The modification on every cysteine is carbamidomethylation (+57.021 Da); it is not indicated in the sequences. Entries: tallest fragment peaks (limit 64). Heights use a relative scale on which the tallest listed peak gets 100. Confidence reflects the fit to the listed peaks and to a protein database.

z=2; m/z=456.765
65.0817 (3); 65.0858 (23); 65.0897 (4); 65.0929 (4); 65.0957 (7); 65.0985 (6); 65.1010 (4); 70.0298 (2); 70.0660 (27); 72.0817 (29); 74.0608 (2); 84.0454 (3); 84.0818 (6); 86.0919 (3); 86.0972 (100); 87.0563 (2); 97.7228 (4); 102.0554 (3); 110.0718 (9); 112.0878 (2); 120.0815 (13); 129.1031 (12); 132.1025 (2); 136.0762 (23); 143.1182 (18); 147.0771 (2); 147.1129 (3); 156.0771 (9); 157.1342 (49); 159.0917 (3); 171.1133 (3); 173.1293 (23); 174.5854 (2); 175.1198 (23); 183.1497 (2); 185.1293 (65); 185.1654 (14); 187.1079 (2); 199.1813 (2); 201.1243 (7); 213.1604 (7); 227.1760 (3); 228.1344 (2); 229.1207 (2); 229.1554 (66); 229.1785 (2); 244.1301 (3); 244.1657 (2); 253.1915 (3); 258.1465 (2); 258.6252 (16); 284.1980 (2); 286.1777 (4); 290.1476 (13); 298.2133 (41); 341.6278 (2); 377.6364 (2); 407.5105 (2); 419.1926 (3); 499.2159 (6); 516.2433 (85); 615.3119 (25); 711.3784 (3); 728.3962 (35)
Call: LAIVHM(+15.99)GR - 60%
Marked peaks:
* 72.0817 = immonium V
* 86.0972 = immonium L/I
* 110.0718 = immonium H
* 112.0878 = immonium R-NH3
* 157.1342 = a2
* 175.1198 = y1
* 185.1293 = b2
* 185.1654 = internal-IV-CO
* 213.1604 = internal-IV
* 258.6252 = y4^2
* 284.1980 = internal-AIV
* 298.2133 = b3
* 499.2159 = y4-NH3
* 516.2433 = y4
* 615.3119 = y5
* 711.3784 = y6-NH3
* 728.3962 = y6

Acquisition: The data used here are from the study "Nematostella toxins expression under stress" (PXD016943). Sample from Nematostella vectensis. Three female polyps per tube frozen in liquid nitrogen, lysed in 8 M urea/400 mM ammonium bicarbonate, centrifuged, BCA assay; 10 µg protein analysed by LC-MS/MS on Q Exactive Plus, label-free quantification, technical triplicates. Digestion protease: trypsin. For these spectra the fragmentation method was HCD.